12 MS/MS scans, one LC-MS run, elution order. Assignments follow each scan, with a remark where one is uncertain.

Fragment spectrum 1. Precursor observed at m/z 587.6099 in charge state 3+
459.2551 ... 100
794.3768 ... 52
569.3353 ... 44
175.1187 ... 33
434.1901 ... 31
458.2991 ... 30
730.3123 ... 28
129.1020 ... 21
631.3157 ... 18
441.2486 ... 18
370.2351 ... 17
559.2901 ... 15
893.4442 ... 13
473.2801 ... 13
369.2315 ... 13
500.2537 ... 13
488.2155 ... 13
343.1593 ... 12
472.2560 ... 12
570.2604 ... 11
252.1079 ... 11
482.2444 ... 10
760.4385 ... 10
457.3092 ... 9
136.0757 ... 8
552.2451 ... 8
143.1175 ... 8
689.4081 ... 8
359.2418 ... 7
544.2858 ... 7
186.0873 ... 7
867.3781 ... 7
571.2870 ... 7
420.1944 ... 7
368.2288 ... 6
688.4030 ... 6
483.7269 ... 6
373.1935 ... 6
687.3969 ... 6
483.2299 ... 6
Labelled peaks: 175.12 (y1), 544.29 (y5), 631.32 (y6), 794.38 (y7), 893.44 (y8), 252.11 (b2), 730.31 (b6), 867.38 (b7), 434.19 (b7^2+), 483.73 (b8^2+), 343.16 (int(SSPA)), 136.08 (Imm-Y)
Proposed sequence: HNYSIDHVYSSPANR as its M+1 isotope (prob. 99%)
Intensity explained: 35% | Neutral mass: 1759.808 Da (M+1 peak)

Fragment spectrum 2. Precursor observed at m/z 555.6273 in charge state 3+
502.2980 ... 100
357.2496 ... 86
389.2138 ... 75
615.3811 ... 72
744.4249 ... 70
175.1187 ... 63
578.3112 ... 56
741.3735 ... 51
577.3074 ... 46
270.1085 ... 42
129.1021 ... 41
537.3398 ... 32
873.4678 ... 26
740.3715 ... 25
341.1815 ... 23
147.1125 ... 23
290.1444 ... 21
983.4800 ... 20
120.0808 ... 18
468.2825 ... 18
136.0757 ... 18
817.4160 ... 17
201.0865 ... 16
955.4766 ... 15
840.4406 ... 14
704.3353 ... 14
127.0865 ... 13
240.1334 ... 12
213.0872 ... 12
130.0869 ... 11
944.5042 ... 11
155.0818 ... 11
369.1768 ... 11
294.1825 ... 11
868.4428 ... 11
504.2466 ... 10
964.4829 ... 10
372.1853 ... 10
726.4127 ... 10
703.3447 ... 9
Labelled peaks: 175.12 (y1), 290.14 (y2), 389.21 (y3), 502.30 (y4), 615.38 (y5), 744.42 (y6), 873.47 (y7), 944.50 (y8), 372.19 (y3-NH3), 726.41 (y6-H2O), 240.13 (b2-NH3), 120.08 (b2-H2O^2+), 703.34 (b6-NH3), 201.09 (int(AE)), 136.08 (Imm-Y)
Proposed sequence: QKYSVNAEELLVDR as its M+1 isotope (prob. 95%)
Intensity explained: 46% | Neutral mass: 1663.860 Da (M+1 peak)

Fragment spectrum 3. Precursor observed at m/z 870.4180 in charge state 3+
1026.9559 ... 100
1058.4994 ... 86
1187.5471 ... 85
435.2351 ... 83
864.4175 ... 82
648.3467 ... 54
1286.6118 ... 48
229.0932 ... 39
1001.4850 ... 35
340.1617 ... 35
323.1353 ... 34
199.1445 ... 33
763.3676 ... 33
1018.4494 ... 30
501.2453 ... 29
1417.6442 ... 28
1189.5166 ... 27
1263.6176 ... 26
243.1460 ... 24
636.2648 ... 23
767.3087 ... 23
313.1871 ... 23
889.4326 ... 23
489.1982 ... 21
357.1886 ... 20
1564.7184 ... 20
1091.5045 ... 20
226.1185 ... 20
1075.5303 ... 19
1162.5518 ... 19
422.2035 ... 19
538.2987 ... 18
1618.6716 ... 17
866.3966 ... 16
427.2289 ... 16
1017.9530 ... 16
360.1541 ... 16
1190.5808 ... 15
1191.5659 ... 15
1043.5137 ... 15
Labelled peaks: 435.24 (y3), 648.35 (y5), 763.37 (y6), 864.42 (y7), 1001.49 (y8), 501.25 (y8^2+), 1058.50 (y9), 1187.55 (y10), 1286.61 (y11), 1417.64 (y12), 1564.72 (y13), 1026.96 (y17^2+), 199.14 (b2), 313.19 (b3), 427.23 (b4), 1043.51 (b9), 1190.58 (b10), 1017.95 (y17-H2O^2+), 1018.45 (y17-NH3^2+), 538.30 (b5-NH3), 229.09 (int(NN)), 243.15 (int(NK)), 357.19 (int(NNK)), 360.15 (int(PDF)), 489.20 (int(PDFE)), 636.26 (int(PDFEF)), 767.31 (int(PDFEFM))
Proposed sequence: VVNNKPDFEFMVEGHTDNVPYR as its M+2 isotope (prob. 99%)
Intensity explained: 78% | Neutral mass: 2608.232 Da (M+2 peak)

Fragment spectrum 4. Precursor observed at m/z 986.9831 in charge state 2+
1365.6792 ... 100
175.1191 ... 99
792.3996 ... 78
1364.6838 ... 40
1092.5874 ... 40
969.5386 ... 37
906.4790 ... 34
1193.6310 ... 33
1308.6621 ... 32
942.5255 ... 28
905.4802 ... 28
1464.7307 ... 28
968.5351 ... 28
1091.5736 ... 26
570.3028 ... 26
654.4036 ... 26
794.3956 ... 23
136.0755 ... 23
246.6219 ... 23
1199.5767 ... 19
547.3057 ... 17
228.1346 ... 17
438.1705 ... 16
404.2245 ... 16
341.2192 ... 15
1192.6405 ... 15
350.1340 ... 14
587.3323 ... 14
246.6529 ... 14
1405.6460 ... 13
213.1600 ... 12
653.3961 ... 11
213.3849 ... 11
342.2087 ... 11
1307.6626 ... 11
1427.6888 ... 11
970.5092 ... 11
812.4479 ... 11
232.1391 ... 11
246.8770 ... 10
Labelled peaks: 175.12 (y1), 232.14 (y2), 404.22 (y4), 792.40 (y7), 905.48 (y8), 1091.57 (y10), 1192.64 (y11), 1307.66 (y12), 1364.68 (y13), 350.13 (int(YGE)), 136.08 (Imm-Y), 906.48 (y8 13C), 1308.66 (y12 13C), 1365.68 (y13 13C)
Proposed sequence: ASYGEVGN[+0.9840]TSVLPYQTAGR as its M+2 isotope (prob. 85%)
Intensity explained: 51% | Neutral mass: 1971.952 Da (M+2 peak)

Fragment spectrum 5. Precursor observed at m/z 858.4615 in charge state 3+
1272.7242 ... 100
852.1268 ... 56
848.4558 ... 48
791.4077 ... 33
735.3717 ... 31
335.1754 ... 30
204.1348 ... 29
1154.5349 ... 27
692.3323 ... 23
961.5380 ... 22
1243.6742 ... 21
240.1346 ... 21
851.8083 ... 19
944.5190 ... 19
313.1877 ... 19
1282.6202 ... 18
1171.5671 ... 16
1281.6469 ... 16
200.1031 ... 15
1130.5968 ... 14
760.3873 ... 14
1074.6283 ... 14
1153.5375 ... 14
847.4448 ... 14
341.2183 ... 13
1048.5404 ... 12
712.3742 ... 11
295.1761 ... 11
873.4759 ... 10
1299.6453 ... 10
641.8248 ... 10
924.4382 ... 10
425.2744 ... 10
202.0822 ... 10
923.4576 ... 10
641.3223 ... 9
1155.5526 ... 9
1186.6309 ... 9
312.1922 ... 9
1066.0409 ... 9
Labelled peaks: 204.13 (y2), 335.18 (y3), 735.37 (y7), 848.46 (y8), 961.54 (y9), 1074.63 (y10), 1272.72 (y12), 200.10 (b2), 313.19 (b3), 1171.57 (b11), 1299.65 (b12), 944.52 (y9-NH3), 295.18 (b3-H2O), 923.46 (b9-H2O), 924.44 (b9-NH3), 1154.53 (b11-NH3), 1281.65 (b12-H2O), 1282.62 (b12-NH3), 641.32 (b12-H2O^2+), 641.82 (b12-NH3^2+), 852.13 (precursor-NH3^3+), 312.19 (int(PTL)), 425.27 (int(PTLI))
Proposed sequence: QALKDANAETEKPTLIIGETIMGK as its M+2 isotope (prob. 90%)
Intensity explained: 68% | Neutral mass: 2572.363 Da (M+2 peak)

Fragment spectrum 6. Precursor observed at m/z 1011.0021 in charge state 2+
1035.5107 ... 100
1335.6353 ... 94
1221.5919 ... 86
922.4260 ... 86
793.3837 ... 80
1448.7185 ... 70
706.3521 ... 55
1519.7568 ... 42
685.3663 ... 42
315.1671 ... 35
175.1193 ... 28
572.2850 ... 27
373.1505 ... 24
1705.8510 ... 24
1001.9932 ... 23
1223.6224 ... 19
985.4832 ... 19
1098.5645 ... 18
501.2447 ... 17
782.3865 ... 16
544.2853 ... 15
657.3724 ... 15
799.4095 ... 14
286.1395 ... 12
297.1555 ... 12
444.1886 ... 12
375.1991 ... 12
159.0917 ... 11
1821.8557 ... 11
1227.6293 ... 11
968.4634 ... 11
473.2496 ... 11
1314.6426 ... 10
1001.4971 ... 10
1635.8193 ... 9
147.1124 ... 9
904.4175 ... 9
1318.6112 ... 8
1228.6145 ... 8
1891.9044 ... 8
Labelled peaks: 175.12 (y1), 375.20 (y3), 706.35 (y6), 793.38 (y7), 922.43 (y8), 1035.51 (y9), 1221.59 (y10), 1335.64 (y11), 1448.72 (y12), 1519.76 (y13), 1705.85 (y14), 1891.90 (y16), 315.17 (b3), 501.24 (b4), 572.29 (b5), 685.37 (b6), 799.41 (b7), 985.48 (b8), 1098.56 (b9), 1227.63 (b10), 1314.64 (b11), 904.42 (y8-H2O), 1318.61 (y11-NH3), 297.16 (b3-H2O), 782.39 (b7-NH3), 968.46 (b8-NH3), 473.25 (a4), 544.29 (a5), 657.37 (a6), 1001.50 (precursor-H2O^2+), 1001.99 (precursor-NH3^2+), 373.15 (int(ADW)), 444.19 (int(ADWA)), 159.09 (Imm-W)
Proposed sequence: KADWALNWIESPSFAER as its M+1 isotope (prob. 99%)
Intensity explained: 94% | Neutral mass: 2019.990 Da (M+1 peak)

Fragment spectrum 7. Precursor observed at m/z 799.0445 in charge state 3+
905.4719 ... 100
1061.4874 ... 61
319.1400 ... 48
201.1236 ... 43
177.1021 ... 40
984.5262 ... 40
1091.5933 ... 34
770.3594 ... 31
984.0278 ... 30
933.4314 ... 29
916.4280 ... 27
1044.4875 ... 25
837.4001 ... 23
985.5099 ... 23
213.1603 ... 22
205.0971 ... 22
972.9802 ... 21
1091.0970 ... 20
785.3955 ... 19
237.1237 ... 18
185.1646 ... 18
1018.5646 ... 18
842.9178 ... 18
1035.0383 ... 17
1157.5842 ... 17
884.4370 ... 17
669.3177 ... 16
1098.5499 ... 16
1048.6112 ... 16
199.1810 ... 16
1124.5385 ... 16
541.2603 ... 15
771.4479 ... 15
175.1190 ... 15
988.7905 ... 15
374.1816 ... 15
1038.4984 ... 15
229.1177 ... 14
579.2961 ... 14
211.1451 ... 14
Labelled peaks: 905.47 (y8), 1018.56 (y9), 785.40 (y14^2+), 842.92 (y15^2+), 916.43 (y16^2+), 972.98 (y17^2+), 1038.50 (y18^2+), 205.10 (b2), 319.14 (b3), 884.44 (y16-CH4SO^2+), 177.10 (a2)
Proposed sequence: GFNMIM[+15.9949]DGELDHLPESAFNLK as its M+1 isotope (prob. 90%)
Intensity explained: 35% | Neutral mass: 2394.112 Da (M+1 peak)

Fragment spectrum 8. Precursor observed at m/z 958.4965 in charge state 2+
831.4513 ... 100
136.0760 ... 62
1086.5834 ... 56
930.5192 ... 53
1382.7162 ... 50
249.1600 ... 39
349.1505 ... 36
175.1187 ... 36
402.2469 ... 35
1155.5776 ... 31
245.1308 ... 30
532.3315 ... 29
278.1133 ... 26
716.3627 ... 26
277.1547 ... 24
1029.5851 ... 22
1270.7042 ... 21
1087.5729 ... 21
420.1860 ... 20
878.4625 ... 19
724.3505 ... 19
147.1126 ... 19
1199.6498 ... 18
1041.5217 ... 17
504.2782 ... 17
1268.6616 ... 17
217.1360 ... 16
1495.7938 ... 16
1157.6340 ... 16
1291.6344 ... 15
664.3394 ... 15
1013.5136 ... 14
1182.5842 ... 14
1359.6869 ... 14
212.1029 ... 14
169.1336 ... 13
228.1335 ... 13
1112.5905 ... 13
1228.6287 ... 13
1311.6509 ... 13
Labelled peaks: 175.12 (y1), 402.25 (y4), 664.34 (y6), 878.46 (y8), 1041.52 (y9), 1155.58 (y10), 1268.66 (y11), 1382.72 (y12), 1495.79 (y13), 278.11 (b2), 349.15 (b3), 420.19 (b4), 228.13 (int(GLG)), 136.08 (Imm-Y)
Proposed sequence: YNAAINLNYTLFDGLGR as its M+1 isotope (prob. 99%)
Intensity explained: 38% | Neutral mass: 1914.978 Da (M+1 peak)

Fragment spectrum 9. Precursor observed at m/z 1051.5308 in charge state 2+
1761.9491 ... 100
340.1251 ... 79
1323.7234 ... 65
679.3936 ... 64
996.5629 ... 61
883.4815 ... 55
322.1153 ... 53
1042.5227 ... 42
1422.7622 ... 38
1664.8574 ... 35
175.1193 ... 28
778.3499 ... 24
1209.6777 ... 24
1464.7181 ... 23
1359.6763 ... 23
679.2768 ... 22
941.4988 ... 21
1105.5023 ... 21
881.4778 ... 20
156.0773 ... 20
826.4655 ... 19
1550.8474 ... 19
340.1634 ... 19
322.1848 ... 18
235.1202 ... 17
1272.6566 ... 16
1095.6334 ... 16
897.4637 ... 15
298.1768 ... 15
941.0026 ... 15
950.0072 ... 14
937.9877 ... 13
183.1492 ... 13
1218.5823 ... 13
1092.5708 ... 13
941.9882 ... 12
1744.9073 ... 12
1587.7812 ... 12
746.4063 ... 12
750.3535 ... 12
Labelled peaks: 175.12 (y1), 322.18 (y2), 679.39 (y5), 826.47 (y6), 883.48 (y7), 996.56 (y8), 1095.63 (y9), 1209.68 (y10), 1323.72 (y11), 1550.85 (y13), 1761.95 (y15), 881.48 (y15^2+), 950.01 (y16^2+), 340.13 (b3), 679.28 (b6), 778.35 (b7), 1105.50 (b10), 1218.58 (b11), 1744.91 (y15-NH3), 941.50 (y16-NH3^2+), 322.12 (b3-H2O), 750.35 (a7), 1042.52 (precursor-NH3^2+), 235.12 (int(HP)), 340.16 (int(PNQ))
Proposed sequence: SDHPNQVNNVLGFPFIFR as its M+1 isotope (prob. 99%)
Intensity explained: 75% | Neutral mass: 2101.047 Da (M+1 peak)

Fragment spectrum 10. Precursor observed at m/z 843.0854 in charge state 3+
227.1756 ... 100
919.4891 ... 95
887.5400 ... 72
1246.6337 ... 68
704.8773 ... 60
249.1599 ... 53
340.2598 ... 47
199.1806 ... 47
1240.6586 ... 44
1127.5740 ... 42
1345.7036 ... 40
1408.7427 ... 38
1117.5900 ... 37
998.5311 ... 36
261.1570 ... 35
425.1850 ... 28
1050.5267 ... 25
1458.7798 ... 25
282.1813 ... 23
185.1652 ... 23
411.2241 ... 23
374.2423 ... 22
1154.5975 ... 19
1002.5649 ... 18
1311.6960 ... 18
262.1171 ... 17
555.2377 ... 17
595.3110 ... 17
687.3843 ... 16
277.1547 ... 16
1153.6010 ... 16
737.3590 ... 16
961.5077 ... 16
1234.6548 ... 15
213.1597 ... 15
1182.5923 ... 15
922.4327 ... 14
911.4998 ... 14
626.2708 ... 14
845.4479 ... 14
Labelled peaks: 595.31 (y5), 919.49 (y8), 1050.53 (y9), 1234.65 (y11), 262.12 (b2), 425.19 (b3), 737.36 (b6)
Proposed sequence: FNYIAQPGDEGVALMPNIGIYDK as its M+2 isotope (prob. 90%)
Intensity explained: 17% | Neutral mass: 2526.234 Da (M+2 peak)

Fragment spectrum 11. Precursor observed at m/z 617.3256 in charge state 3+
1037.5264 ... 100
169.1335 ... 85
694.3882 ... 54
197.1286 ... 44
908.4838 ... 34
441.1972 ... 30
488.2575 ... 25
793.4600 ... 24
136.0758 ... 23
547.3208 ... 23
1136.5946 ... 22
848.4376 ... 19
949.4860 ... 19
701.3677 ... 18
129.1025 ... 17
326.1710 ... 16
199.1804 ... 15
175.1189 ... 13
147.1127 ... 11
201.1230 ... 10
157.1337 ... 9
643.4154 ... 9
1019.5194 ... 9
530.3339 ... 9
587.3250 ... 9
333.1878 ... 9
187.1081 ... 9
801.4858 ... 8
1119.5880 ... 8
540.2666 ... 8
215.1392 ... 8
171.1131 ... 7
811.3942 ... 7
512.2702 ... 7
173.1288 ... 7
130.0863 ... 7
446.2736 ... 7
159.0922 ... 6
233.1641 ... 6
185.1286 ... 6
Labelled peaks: 175.12 (y1), 530.33 (y4), 643.42 (y5), 801.49 (y7), 185.13 (b2), 157.13 (a2)
Proposed sequence: ALVEADGDFESAIEILR as its M+2 isotope (prob. 80%)
Neutral mass: 1848.955 Da (M+2 peak)

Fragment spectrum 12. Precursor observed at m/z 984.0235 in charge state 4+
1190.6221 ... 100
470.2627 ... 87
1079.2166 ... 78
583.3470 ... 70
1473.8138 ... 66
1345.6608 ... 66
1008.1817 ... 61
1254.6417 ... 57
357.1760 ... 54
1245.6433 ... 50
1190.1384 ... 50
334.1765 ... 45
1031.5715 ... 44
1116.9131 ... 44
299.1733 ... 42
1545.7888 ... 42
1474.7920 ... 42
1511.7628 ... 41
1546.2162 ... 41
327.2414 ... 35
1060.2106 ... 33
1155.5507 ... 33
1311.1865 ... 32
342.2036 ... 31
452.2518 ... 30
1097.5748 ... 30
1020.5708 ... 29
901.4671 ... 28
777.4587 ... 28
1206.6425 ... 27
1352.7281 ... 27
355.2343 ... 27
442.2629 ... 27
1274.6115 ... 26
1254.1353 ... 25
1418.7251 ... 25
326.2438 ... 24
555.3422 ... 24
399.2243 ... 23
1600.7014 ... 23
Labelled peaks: 777.46 (y6), 1206.64 (y10), 1097.57 (y18^2+), 1190.62 (y20^2+), 1254.64 (y21^2+), 1311.19 (y22^2+), 1418.73 (y24^2+), 1511.76 (y26^2+), 1008.18 (y26^3+), 1060.21 (y28^3+), 1079.22 (y29^3+), 1116.91 (y30^3+), 355.23 (b4), 470.26 (b5), 583.35 (b6), 1245.64 (y21-H2O^2+), 452.25 (b5-H2O), 327.24 (a4), 299.17 (int(IQG)), 342.20 (int(LID)), 399.22 (int(GLID))
Proposed sequence: AGLIDILGGVGETNIQGEDQQKLDLFAN[+0.9840]DKFIQTLR as its M+2 isotope (prob. 65%); AGLIDILGGVGETNIQGEDQ[+0.9840]QKLDLFANDKFIQTLR as its M+2 isotope (prob. 10%); AGLIDILGGVGETNIQGEDQQ[+0.9840]KLDLFANDKFIQTLR as its M+2 isotope (prob. 10%)
Neutral mass: 3932.065 Da (M+2 peak)

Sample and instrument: Taxon: Maribacter sp. MAR_2009_72. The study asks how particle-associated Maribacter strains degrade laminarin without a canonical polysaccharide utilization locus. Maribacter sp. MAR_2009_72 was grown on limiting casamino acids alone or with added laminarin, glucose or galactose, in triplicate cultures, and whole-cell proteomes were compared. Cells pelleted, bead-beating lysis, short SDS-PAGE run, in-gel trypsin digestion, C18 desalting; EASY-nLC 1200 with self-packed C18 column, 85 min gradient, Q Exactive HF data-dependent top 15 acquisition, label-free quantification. Sample details: strain: MAR_2009_72 (DSM 29384); material: cells; medium: HaHa_100V with 0.3 g/L casamino acids; treatment: galactose; dose: 2 g/L; time: harvest at OD600 0.25. The digest was prepared with trypsin. Acquisition details: instrument Q Exactive HF, fragmentation HCD.